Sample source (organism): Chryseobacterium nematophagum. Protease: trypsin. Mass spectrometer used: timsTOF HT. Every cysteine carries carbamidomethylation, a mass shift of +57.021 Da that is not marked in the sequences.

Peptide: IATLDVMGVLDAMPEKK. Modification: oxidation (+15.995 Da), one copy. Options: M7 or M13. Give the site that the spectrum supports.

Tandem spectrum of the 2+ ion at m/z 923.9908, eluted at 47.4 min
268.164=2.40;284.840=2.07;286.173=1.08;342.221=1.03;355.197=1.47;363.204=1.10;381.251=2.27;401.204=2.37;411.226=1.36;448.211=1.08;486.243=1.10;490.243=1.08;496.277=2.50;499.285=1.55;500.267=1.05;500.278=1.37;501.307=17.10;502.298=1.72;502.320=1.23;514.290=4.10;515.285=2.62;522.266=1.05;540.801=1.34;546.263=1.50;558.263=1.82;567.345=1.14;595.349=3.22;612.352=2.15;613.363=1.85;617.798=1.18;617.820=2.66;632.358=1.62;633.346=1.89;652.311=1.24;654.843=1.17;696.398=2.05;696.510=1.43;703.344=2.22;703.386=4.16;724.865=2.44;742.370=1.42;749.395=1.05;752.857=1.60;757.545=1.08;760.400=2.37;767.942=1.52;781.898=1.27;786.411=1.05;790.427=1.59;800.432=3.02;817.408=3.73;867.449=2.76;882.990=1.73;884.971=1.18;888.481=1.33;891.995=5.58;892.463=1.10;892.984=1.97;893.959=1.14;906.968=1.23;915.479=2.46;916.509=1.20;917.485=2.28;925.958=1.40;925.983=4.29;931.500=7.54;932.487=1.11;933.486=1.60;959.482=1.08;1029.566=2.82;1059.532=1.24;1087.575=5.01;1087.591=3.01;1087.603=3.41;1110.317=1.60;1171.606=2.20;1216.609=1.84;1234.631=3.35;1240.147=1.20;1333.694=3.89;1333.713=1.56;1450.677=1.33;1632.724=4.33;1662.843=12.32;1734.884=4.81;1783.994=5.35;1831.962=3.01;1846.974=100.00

It is on M7, making the peptide IATLDVM[Oxidation]GVLDAMPEKK. With the modification on M7 there is a fit to y6+ at 703.386, y8+ at 931.500 and y10+ at 1087.575; with it on M13 there is not.

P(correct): 0.99
Peak identities: 501.307 y4+, 632.358 y5+ +M, 703.386 y6+ +A, 931.500 y8+ +LD, 1087.575 y10+ +GV, 1234.631 y11+ +M[Oxidation], 617.820 y11++, 1333.694 y12+ +V, 724.865 y13++ +D, 1662.843 y15+ +TL, 867.449 y16++ +A, 286.173 b3+ +IAT, 514.290 b5+ +LD, 613.363 b6+ +V, 760.400 b7+ +M[Oxidation], 817.408 b8+ +G, 1029.566 b10+ +VL, 1216.609 y11-H2O+, 268.164 b3-H2O+, 381.251 b4-H2O+, 496.277 b5-H2O+, 595.349 b6-H2O+, 696.398 b7-CH4SO+, 742.370 b7-H2O+, 891.995 precursor-CH4SO++, 915.479 precursor-NH3++, 1846.974 precursor+, 355.197 PEK internal, 401.204 ATLD internal, 486.243 MPEK internal